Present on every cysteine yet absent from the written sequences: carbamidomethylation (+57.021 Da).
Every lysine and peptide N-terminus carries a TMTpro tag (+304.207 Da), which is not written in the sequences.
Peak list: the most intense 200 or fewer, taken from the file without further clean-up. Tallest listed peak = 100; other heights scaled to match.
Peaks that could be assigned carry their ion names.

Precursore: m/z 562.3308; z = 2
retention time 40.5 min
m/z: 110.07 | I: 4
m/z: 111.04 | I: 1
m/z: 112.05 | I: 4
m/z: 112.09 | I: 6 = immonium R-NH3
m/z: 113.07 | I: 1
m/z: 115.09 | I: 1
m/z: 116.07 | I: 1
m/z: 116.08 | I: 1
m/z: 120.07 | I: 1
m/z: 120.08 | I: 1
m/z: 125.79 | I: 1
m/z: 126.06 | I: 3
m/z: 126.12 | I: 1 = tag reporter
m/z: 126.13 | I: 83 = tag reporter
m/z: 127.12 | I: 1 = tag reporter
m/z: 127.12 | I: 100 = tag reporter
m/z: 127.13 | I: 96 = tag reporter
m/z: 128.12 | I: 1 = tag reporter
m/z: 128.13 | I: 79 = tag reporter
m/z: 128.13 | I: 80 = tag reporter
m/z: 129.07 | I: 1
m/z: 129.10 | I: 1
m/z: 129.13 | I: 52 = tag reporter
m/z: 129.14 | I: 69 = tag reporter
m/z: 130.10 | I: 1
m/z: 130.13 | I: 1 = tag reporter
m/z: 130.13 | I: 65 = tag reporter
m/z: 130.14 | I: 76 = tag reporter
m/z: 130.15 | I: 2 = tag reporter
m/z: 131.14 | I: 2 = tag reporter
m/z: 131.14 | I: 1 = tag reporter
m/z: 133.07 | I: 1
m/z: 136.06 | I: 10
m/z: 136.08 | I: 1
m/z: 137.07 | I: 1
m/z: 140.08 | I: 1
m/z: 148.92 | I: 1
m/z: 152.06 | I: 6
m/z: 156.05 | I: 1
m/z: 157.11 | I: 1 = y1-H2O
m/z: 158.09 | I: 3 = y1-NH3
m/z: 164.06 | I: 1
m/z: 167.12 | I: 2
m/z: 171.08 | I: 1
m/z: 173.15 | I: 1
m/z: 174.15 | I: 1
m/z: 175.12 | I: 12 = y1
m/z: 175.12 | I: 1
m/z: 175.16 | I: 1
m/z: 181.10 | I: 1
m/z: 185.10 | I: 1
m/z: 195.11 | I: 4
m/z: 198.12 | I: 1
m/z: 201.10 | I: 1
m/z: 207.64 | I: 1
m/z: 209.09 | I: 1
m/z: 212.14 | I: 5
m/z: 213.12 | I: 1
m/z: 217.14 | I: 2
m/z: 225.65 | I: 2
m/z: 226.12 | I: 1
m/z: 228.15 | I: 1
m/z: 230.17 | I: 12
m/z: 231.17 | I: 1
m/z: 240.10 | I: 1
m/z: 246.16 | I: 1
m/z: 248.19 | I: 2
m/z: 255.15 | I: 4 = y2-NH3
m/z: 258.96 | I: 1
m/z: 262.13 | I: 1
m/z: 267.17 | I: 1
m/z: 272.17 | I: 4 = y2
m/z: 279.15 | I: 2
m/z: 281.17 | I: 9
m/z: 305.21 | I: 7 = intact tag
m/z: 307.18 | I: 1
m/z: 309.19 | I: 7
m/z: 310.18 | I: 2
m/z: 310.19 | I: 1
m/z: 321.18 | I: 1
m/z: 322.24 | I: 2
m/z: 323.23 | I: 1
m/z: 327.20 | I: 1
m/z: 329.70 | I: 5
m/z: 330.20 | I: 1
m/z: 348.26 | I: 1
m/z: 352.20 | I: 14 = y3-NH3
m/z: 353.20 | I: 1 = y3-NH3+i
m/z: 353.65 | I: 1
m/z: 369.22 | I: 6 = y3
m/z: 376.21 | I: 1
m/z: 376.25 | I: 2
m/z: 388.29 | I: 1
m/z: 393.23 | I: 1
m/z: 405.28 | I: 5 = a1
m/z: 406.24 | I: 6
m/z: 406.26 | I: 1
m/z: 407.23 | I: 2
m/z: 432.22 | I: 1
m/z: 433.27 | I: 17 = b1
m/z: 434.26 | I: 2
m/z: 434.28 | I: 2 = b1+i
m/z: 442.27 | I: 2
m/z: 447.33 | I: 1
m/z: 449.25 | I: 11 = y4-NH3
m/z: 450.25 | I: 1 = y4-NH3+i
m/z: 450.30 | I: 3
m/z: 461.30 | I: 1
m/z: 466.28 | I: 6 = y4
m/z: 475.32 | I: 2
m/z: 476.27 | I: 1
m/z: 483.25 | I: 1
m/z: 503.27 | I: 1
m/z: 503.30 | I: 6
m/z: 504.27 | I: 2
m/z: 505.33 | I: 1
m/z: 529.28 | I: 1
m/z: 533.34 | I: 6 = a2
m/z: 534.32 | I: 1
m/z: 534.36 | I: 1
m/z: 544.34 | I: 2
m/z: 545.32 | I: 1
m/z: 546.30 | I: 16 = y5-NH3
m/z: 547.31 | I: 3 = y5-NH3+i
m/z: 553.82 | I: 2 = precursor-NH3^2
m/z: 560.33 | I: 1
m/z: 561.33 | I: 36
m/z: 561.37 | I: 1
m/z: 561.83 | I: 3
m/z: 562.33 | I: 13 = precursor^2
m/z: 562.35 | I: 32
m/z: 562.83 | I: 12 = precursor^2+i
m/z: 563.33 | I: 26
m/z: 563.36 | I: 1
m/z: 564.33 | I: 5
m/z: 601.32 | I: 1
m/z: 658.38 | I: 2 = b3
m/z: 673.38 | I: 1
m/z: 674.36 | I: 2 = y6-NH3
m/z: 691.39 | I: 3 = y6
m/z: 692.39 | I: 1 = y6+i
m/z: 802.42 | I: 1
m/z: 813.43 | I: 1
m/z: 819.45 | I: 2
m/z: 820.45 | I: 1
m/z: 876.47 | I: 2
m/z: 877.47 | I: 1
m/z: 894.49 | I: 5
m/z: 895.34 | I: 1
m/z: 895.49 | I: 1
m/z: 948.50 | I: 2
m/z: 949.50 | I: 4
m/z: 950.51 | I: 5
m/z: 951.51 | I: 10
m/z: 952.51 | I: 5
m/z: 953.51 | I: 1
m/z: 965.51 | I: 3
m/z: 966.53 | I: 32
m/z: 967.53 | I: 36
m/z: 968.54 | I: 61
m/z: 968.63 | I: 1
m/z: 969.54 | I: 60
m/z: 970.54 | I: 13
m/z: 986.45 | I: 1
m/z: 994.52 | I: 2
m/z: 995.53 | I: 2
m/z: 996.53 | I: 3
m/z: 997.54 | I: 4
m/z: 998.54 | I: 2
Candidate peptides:
1. QQPPPPR 95%
Modified residues: only the fixed ones | Chemical formula: C44[13C]7H83N13[15N]2O13 | Theoretical neutral mass: 1122.6470 Da | Precursor error: +0.0 ppm | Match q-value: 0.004 | Neutral mass: 1122.647 Da

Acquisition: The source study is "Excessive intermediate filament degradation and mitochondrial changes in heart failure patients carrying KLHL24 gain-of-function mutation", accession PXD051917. The sample derives from Homo sapiens. Enzyme used for proteolysis: trypsin. The spectra come from Orbitrap Exploris 480, and fragmentation was by HCD.